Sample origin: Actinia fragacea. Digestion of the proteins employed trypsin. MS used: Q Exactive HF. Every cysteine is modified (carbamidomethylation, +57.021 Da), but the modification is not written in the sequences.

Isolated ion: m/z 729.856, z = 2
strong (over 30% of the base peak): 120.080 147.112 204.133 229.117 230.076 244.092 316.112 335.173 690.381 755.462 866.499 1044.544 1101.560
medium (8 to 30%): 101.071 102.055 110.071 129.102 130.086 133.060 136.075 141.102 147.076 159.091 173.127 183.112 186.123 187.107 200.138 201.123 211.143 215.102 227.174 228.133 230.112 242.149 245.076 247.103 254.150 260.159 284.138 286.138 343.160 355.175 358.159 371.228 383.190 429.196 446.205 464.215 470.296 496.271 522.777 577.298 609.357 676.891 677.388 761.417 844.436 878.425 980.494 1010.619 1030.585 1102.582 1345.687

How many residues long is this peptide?
The peptide is 14 residues long.

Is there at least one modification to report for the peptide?
Nope.

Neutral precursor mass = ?
1457.697 Da, obtained as 2 × (m/z − 1.00728).

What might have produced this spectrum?
GGDQGPWALLEMGK
Reliability: 0.99
Competing matches: nothing close

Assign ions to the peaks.
- immonium Q, 101.071
- immonium E, 102.055
- y1-H2O, 129.102
- y1-NH3, 130.086
- y1, 147.112
- immonium W, 159.091
- y2-H2O, 186.123
- y2-NH3, 187.107
- y2, 204.133
- b3, 230.076
- y3, 335.173
- internal PWA, 355.175
- y4-H2O, 446.205
- y4, 464.215
- y9²⁺, 522.777
- y5, 577.298
- y6, 690.381
- y7, 761.417
- y9, 1044.544
- y10, 1101.560

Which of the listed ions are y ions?
y1, y2, y3, y4, y5, y6, y7, y9 and y10.

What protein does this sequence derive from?
Acyl-CoA dehydrogenase family member 10-like (LOC116292790, A0A6P8HTJ2, Actinia tenebrosa), residues 74 to 87; it is shared, with other genes numbering 1.

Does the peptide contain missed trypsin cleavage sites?
It has none.